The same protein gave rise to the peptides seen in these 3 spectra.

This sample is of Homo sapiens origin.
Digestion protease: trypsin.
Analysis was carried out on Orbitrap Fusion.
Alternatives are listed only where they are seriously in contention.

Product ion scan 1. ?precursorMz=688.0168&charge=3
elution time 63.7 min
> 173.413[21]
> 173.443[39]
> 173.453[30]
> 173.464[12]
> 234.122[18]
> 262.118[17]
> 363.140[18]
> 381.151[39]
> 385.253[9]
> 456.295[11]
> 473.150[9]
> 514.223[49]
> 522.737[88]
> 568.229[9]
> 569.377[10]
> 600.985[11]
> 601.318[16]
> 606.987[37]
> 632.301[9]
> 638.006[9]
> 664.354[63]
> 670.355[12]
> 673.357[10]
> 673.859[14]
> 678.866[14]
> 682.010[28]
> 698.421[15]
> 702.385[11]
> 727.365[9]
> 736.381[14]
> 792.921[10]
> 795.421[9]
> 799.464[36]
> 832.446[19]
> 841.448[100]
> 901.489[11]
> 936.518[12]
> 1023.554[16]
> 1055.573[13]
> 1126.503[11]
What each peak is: {"b3-H2O": 363.140, "b3": 381.151, "y3": 385.253, "y4": 456.295, "y5": 569.377, "y16³⁺": 606.987, "y12-NH3²⁺": 670.355, "y12²⁺": 678.866, "parent-H2O³⁺": 682.010, "y6": 698.421, "y13-H2O²⁺": 727.365, "y13²⁺": 736.381, "y14²⁺": 792.921, "y7": 799.464, "y15-H2O²⁺": 832.446, "y15²⁺": 841.448, "y8": 936.518, "y9": 1023.554, "b10": 1126.503}
Suggested sequence: DQHPIDGYLSHTELAPLR, high, 99%

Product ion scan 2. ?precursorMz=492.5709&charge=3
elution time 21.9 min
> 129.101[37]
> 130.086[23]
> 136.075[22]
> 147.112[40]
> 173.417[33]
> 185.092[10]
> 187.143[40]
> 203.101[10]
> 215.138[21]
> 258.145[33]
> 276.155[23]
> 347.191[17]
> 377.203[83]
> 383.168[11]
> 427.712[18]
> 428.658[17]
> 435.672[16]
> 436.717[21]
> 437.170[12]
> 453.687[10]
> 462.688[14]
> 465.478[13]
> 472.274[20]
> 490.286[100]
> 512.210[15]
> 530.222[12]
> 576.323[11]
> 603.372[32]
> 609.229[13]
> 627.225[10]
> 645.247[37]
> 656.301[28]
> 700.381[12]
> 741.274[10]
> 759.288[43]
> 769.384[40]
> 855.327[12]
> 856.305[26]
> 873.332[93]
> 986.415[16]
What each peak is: {"y1-H2O": 129.101, "y1-NH3": 130.086, "y1": 147.112, "internal-LT-CO": 187.143, "internal-LT": 215.138, "y2-H2O": 258.145, "y2": 276.155, "y3": 377.203, "b3-H2O": 383.168, "b7-NH3²⁺": 428.658, "b7²⁺": 437.170, "y4-H2O": 472.274, "y4": 490.286, "b4-H2O": 512.210, "b4": 530.222, "y5": 603.372, "b5": 645.247, "y6-NH3": 700.381, "b6-H2O": 741.274, "b6": 759.288, "b7-H2O": 855.327, "b7-NH3": 856.305, "b7": 873.332, "b8": 986.415}
Suggested sequence: ERDEDNNLLTEK, high, 99%

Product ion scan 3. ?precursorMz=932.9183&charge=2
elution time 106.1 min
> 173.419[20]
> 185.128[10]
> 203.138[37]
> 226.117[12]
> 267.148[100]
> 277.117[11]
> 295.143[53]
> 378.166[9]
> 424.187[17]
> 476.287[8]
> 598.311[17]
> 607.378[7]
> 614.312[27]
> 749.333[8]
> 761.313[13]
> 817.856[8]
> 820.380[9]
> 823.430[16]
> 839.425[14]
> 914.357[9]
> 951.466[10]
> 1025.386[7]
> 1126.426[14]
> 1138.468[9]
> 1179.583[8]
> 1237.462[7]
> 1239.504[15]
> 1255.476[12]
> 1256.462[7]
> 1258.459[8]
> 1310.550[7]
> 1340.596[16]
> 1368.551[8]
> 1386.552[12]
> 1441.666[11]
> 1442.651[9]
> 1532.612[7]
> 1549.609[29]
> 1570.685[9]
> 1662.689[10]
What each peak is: {"y2-H2O": 185.128, "y2": 203.138, "a2": 267.148, "internal-FE": 277.117, "b2": 295.143, "internal-FET": 378.166, "b3": 424.187, "internal-KYIA": 476.287, "y5": 607.378, "b7": 914.357, "y8": 951.466, "y10": 1179.583, "b10": 1258.459, "y11": 1340.596, "b11": 1386.552, "b12": 1549.609, "y13": 1570.685, "b13": 1662.689}
Suggested sequence: FFETC[Carboxymethyl]DLDNDKYIAL, high, 99%

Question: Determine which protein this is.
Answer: SPARC (SPARC, P09486).

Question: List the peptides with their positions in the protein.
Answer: ERDEDNNLLTEK (180-191), DQHPIDGYLSHTELAPLR (239-256), FFETCDLDNDKYIAL (269-283).

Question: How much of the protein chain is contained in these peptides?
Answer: Coverage 15% (45/303 residues).